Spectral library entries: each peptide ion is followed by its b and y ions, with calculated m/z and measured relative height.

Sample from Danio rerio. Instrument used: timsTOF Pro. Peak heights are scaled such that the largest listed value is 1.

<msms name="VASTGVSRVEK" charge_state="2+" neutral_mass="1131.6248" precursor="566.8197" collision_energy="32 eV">
<moz>258.14 276.16 375.22 416.21 515.28 531.32 618.36 717.43 758.42 774.45 857.48 875.49 962.53 986.53 1033.56</moz>
<relInt>1.00 0.44 0.76 0.39 0.78 0.59 0.85 0.37 0.56 0.69 0.83 0.96 0.22 0.43 0.28</relInt>
<ann>"b3" "y2" "y3" "b5" "b6" "y4" "y5" "y6" "b8" "y7" "b9" "y8" "y9" "b10" "y10"</ann>
</msms>

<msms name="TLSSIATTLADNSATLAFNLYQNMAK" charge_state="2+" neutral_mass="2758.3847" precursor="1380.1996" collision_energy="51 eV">
<moz>302.17 349.19 463.23 502.29 573.32 591.29 674.37 754.36 775.42 867.44 888.50 959.54 981.48 1128.55 1188.61 1199.59 1275.64 1312.67 1413.72</moz>
<relInt>0.65 0.15 0.86 0.34 0.28 0.45 0.89 0.30 0.27 0.26 1.00 0.62 0.12 0.15 0.36 0.30 0.14 0.92 0.26</relInt>
<ann>"b3" "y3" "y4" "b5" "b6" "y5" "b7" "y6" "b8" "y7" "b9" "b10" "y8" "y9" "b12" "y10" "b13" "y11" "y12"</ann>
</msms>

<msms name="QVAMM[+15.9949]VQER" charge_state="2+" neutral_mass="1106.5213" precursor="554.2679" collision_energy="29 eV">
<moz>228.13 299.17 304.16 430.21 432.22 531.29 676.32 678.32 809.36 880.40 979.47</moz>
<relInt>0.36 0.21 0.58 0.54 0.38 0.34 0.12 1.00 0.85 0.23 0.21</relInt>
<ann>"b2" "b3" "y2" "b4" "y3" "y4" "b6" "y5" "y6" "y7" "y8"</ann>
</msms>

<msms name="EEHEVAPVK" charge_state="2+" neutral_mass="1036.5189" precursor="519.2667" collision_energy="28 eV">
<moz>343.23 396.15 513.34 525.19 624.26 642.38 695.30 792.35 891.42</moz>
<relInt>0.12 0.68 0.12 0.68 1.00 0.57 0.58 0.14 0.18</relInt>
<ann>"y3" "b3" "y5" "b4" "b5" "y6" "b6" "b7" "b8"</ann>
</msms>

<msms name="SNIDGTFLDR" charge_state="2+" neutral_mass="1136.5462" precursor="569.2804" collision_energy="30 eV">
<moz>202.08 290.15 315.17 403.23 430.19 550.30 588.26 651.35 708.37 823.39 936.48 1050.52</moz>
<relInt>0.17 0.06 0.24 0.14 0.02 0.36 0.07 0.19 0.41 1.00 0.23 0.03</relInt>
<ann>"b2" "y2" "b3" "y3" "b4" "y4" "b6" "y5" "y6" "y7" "y8" "y9"</ann>
</msms>